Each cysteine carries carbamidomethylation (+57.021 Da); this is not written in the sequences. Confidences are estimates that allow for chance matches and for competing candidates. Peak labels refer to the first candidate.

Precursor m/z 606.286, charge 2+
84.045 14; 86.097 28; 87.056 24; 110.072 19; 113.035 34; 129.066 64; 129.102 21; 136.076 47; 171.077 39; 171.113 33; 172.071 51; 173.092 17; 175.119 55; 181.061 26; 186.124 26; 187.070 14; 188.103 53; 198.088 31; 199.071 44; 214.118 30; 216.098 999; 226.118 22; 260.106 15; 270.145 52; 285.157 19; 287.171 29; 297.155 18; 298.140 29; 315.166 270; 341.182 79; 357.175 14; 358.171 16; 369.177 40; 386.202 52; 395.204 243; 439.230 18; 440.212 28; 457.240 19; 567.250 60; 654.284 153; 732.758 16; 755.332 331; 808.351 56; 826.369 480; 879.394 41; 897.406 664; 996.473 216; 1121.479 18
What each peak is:
87.056 → immonium N
136.076 → immonium Y
171.113 → int. VA
173.092 → int. AT
175.119 → y1
186.124 → int. NV-CO
188.103 → a2
198.088 → b2-H2O
199.071 → b2-NH3
214.118 → int. NV
216.098 → b2
285.157 → int. NVA
287.171 → a3
297.155 → b3-H2O
298.140 → b3-NH3
315.166 → b3
369.177 → b4-NH3
386.202 → b4
395.204 → y3
439.230 → b5-H2O
440.212 → b5-NH3
457.240 → b5
567.250 → y5
654.284 → y6
755.332 → y7
808.351 → y8-H2O
826.369 → y8
879.394 → y9-H2O
897.406 → y9
996.473 → y10
Best candidate: TNVAATSGDGYR
Chance of being right: 99%
PTMs: none; Calculated monoisotopic mass: 1210.5578 Da; Backbone bonds with an ion: 8 of 11; Protein: Prolyl 3-hydroxylase 1 (P3H1, Q32P28); Order taken from the database: T1-N2, G8-D9, G10-Y11

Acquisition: Species of origin: Homo sapiens. Sample details: strain: HCA2-hTert; material: primary fibroblasts; genotype: ATG7 knockout; treatment: heavy SILAC labeling (13C6 Arg, 13C6 Lys); time: 2 days of labeling; medium: SILAC MEM with 15% dialyzed FBS; setting: confluent quiescent culture. Note that fragmentation was by HCD.